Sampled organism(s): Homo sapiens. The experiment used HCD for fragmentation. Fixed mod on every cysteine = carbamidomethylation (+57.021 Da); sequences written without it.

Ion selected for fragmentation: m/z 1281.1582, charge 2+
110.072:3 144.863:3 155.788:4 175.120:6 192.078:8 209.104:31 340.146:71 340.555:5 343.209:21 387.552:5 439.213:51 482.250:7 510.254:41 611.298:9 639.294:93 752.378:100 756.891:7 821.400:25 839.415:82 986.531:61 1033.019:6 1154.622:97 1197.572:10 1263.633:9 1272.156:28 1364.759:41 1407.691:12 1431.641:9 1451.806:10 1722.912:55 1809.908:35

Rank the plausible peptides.
AHMVAEISPSSSPLPAPGSLTSTPAR - 0.99

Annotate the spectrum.
immonium H 110.072
y1 175.120
b2 209.104
b3 340.146
y3 343.209
b4 439.213
b5 510.254
a6 611.298
b6 639.294
b7 752.378
b8-H2O 821.400
b8 839.415
y10 986.531
y12 1154.622
b12 1197.572
p-H2O^2 1272.156
y14 1364.759
b14 1407.691
y15 1451.806
y18 1722.912

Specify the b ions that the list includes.
b2, b3, b4, b5, b6, b7, b8, b12 and b14.